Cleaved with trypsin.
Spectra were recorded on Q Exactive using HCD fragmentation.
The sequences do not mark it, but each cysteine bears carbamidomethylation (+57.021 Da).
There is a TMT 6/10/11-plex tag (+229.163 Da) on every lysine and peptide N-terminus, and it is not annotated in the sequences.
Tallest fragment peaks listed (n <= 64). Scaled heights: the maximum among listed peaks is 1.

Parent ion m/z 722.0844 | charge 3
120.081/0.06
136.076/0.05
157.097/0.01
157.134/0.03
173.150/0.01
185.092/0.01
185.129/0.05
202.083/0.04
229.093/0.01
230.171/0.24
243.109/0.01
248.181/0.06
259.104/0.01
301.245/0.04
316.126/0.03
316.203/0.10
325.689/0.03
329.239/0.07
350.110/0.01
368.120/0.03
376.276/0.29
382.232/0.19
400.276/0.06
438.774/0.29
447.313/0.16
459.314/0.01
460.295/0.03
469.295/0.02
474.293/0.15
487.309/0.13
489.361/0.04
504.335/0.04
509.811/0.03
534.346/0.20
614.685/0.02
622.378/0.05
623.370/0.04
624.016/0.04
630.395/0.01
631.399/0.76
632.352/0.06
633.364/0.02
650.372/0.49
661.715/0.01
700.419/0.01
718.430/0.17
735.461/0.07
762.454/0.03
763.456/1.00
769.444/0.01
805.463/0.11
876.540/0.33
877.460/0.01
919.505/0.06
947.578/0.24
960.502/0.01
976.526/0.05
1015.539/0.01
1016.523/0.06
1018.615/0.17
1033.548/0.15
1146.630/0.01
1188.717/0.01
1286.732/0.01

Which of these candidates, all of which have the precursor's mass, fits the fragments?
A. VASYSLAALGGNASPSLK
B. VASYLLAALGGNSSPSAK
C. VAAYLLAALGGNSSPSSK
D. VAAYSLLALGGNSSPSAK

Select B (VASYLLAALGGNSSPSAK). Matches (b and y ions) = 6 for A, 20 for B, 3 for C and 16 for D.

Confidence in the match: 99%
Marked peaks:
763.456  b5
631.399  y4
650.372  b4
876.540  b6
376.276  y1
230.171  intact tag
947.578  b7
534.346  y3
718.430  y5
1018.615  b8
447.313  y2
1033.548  y9
487.309  b3
805.463  y6
316.203  y4²⁺
329.239  b1
735.461  a5
1016.523  y9-NH3
400.276  b2
919.505  y7
976.526  y8
622.378  a4
185.129  internal LA
136.076  imm(Y)
202.083  internal NS
301.245  a1
157.134  internal LA-CO
316.126  internal GGNS
469.295  b3-H2O
185.092  internal SP
1015.539  y9-H2O
229.093  internal GGN
459.314  a3
1188.717  b10
157.097  internal SP-CO
259.104  internal GNS
1146.630  y10
700.419  y5-H2O